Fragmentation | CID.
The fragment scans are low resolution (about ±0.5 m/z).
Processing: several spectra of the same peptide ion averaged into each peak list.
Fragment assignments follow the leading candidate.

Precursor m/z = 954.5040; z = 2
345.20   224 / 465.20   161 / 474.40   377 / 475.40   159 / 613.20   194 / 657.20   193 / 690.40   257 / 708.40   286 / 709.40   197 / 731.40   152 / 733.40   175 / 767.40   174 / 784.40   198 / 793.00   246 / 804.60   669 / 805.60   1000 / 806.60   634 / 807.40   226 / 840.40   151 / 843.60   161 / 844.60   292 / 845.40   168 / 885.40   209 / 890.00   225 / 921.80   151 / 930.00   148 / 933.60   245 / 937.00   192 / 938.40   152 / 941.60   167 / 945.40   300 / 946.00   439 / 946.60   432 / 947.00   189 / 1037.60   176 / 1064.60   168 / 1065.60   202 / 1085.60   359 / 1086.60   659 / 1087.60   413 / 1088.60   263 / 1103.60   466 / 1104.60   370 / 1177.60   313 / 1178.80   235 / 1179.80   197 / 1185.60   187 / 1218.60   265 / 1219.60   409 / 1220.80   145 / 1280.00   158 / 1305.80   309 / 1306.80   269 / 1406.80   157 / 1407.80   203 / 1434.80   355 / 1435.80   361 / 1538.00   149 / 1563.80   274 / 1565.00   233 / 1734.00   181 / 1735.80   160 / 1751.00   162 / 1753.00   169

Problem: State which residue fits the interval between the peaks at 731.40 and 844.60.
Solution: The spacing of 113.20 matches leucine or isoleucine (L/I), whose residue mass is 113.08.

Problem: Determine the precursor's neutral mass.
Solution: 1906.993 Da [(m/z − 1.00728) × 2].

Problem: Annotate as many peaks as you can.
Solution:
* 345.20 = y3
* 474.40 = y4
* 731.40 = y6
* 844.60 = y7
* 1103.60 = y9
* 1218.60 = y10
* 793.00 = y13^2+
* 690.40 = b6
* 805.60 = b7
* 933.60 = b8
* 1064.60 = b9
* 1177.60 = b10
* 1305.80 = b11
* 1434.80 = b12
* 1563.80 = b13
* 1734.00 = b15
* 1406.80 = a12
* 945.40 = parent-H2O^2+
* 475.40 = y4 isotope
* 806.60 = b7 isotope
* 845.40 = y7 isotope
* 1104.60 = y9 isotope
* 1306.80 = b11 isotope
* 1435.80 = b12 isotope
* 1565.00 = b13 isotope

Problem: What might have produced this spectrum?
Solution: Q[-17.0265]LVPLRDQMLQEEVAR
Estimated probability: 99%
Alternative assignments: none in contention